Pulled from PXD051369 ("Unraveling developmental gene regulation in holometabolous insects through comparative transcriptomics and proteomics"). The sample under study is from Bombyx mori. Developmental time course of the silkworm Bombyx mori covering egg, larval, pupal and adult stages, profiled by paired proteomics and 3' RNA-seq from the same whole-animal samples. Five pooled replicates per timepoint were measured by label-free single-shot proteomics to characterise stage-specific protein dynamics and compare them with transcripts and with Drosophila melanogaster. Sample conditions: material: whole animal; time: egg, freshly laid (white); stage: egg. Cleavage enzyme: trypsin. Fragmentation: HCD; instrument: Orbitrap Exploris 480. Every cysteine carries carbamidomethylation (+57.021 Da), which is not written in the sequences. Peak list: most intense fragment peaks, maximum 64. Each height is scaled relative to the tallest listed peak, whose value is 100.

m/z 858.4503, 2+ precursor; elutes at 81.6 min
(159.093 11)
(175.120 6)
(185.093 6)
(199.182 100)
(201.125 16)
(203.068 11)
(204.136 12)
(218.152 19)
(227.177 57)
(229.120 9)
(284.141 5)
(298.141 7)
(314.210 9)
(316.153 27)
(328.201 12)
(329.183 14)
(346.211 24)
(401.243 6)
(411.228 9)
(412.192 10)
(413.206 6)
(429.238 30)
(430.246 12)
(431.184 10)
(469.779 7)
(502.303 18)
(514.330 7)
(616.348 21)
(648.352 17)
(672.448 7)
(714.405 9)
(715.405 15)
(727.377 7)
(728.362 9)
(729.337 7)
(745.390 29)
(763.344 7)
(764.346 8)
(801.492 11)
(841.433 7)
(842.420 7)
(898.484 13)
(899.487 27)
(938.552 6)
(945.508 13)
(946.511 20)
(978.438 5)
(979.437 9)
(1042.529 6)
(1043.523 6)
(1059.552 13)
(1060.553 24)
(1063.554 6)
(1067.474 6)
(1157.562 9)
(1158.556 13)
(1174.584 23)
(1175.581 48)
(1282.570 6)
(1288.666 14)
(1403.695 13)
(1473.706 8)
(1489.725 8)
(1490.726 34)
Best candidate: LLSDIDNSIENGVQAK
Estimated confidence: high, 99%
Formula: C72H122N20O28
Monoisotopic mass: 1714.8737 Da
Bonds covered: 11 of 15
Protein: Insulin-related peptide binding protein (733013, Q1HPN0)
Peak labels: a2 at 199.18, y2-17 at 201.13, int. SD at 203.07, y2 at 218.15, b2 at 227.18, int. DI at 229.12, int. LSD-18 at 298.14, b3 at 314.21, int. LSD at 316.15, y3-18 at 328.20, y3-17 at 329.18, y3 at 346.21, a4 at 401.24, b4-18 at 411.23, b4 at 429.24, int. SDID at 431.18, y5 at 502.30, y6 at 616.35, y7-18 at 727.38, y7-17 at 728.36, y7 at 745.39, y9 at 945.51, y10-17 at 1042.53, y10 at 1059.55, y11-17 at 1157.56, y11 at 1174.58, y14 at 1489.73